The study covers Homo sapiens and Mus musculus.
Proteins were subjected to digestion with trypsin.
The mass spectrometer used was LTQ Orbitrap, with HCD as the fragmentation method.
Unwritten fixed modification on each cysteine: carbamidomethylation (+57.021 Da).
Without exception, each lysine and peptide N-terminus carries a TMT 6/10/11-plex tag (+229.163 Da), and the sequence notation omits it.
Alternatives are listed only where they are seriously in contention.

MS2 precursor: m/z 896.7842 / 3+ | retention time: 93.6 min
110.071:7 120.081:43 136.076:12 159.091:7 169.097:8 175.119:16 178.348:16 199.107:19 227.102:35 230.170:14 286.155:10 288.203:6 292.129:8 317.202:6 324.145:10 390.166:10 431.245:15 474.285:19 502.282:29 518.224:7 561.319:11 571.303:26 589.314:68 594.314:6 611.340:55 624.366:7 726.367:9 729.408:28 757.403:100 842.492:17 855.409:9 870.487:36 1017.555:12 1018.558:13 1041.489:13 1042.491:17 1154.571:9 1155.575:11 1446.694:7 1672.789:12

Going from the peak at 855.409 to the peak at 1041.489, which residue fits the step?
Gap 186.080: tryptophan (W), residue mass 186.079.

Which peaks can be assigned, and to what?
175.119 -> y1 +R | 288.203 -> y2 +I | 474.285 -> y3 +W | 611.340 -> y4 +H | 726.367 -> y5 +D | 855.409 -> y6 +E | 1041.489 -> y7 +W | 1154.571 -> y8 +L | 317.202 -> b1 +S | 431.245 -> b2 +N | 502.282 -> b3 +A | 589.314 -> b4 +S | 757.403 -> b6 +PA | 870.487 -> b7 +I | 1017.555 -> b8 +F | 594.314 -> y4-NH3 | 571.303 -> b4-H2O | 561.319 -> a4 | 729.408 -> a6 | 842.492 -> a7 | 169.097 -> internal PA | 199.107 -> internal PE-CO | 227.102 -> internal PE | 292.129 -> internal YQ | 324.145 -> internal HW | 390.166 -> internal PEY | 518.224 -> internal PEYQ | 110.071 -> imm(H) | 120.081 -> imm(F) | 136.076 -> imm(Y) | 159.091 -> imm(W) | 230.170 -> tag ion | 1018.558 -> b8 iso1 | 1155.575 -> y8 iso1

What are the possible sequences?
SNASPAIFPEYQLWEDHWIR
Probability correct: 99%
Next best: none in contention

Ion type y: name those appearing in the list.
y1, y2, y3, y4, y5, y6, y7 and y8.

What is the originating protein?
Transformation/transcription domain-associated protein (TRRAP, Q9Y4A5, Homo sapiens), residues 2807 to 2826 (shared; other genes: 1).

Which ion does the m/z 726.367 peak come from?
You are looking at y5 at m/z 726.367, which corresponds to the last 5 residues (DHWIR), charge 1+.